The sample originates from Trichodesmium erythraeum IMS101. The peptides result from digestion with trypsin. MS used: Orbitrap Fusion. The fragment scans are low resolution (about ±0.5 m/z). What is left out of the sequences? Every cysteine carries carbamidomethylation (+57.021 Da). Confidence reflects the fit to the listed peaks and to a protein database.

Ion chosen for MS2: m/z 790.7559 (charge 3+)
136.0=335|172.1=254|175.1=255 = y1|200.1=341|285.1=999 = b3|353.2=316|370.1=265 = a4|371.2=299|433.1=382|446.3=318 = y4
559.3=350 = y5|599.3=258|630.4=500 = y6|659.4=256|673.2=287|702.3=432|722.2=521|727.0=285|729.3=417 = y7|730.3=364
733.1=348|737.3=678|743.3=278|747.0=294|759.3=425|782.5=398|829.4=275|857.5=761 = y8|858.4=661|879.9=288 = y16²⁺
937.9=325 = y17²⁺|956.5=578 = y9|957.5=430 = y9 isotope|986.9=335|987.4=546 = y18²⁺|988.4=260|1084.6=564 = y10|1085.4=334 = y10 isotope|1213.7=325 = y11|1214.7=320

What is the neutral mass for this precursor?
A neutral mass of 2369.246 Da follows from (m/z − 1.00728) × 3.

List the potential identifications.
LGNIVDSDDDIEKVQVALVATR (near certain)

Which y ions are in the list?
y1, y4, y5, y6, y7, y8, y9, y10, y11, y16, y17 and y18.

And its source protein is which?
Type IV pilus assembly protein PilM (Tery_1605, Q115E0), residues 132 to 153.

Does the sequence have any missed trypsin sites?
1, located after K13.

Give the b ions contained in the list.
b3.